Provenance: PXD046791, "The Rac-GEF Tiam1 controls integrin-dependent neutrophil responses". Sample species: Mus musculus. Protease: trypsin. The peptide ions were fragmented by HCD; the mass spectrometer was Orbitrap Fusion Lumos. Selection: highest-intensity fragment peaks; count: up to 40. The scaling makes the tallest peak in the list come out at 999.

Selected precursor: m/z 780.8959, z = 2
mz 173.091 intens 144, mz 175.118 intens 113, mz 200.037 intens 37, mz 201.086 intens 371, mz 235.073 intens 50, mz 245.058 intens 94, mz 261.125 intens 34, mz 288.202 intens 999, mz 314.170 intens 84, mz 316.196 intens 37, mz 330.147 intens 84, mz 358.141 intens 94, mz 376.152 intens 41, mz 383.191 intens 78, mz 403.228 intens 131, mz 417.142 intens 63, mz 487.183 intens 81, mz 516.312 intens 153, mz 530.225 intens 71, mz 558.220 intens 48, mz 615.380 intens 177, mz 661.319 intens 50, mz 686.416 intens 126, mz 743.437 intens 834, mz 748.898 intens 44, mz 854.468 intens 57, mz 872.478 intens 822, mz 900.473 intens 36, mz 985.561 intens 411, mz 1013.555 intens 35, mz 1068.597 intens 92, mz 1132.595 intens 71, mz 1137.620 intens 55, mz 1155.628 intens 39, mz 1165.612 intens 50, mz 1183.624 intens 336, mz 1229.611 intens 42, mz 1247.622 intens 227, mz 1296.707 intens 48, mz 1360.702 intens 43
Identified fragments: y1 (175.118), y2 (288.202), y3 (403.228), y4 (516.312), y5 (615.380), y6 (686.416), y7 (743.437), y8 (872.478), y9 (985.561), y10 (1132.595), y11 (1247.622), y12 (1360.702), b2 (201.086), b3 (314.170), y8-18 (854.468), y10-64 (1068.597), y11-64 (1183.624), y11-18 (1229.611), y12-64 (1296.707), b5-18 (558.220), a2 (173.091), precursor-64^2 (748.898), M[Oxidation]L internal (261.125), IS[Formyl]M[Oxidation]-18 internal (358.141), IS[Formyl]M[Oxidation] internal (376.152)
Peptide: AEIS[Formyl]M[Oxidation]LEGAVLDIR 0.90
Theoretical neutral mass: 1559.7865 Da
Share of listed intensity explained: 87%
Bond coverage: 12 of 13
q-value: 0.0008
Order not shown by the fragments: A1-E2